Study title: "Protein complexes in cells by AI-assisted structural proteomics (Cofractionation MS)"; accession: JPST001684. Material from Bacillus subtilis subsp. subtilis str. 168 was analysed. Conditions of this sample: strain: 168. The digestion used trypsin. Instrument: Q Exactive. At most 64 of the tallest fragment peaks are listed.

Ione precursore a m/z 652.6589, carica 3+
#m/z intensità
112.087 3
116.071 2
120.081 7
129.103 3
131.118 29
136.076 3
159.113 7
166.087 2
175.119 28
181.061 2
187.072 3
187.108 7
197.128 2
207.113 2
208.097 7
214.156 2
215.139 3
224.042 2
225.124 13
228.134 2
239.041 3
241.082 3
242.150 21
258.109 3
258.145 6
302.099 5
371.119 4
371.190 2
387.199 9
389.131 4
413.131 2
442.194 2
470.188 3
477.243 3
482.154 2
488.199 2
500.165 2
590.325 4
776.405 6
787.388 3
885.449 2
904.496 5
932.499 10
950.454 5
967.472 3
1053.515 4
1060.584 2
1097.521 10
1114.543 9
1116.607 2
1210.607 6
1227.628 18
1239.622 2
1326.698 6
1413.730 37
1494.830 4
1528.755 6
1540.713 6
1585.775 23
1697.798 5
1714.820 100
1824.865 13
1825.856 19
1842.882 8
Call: unknown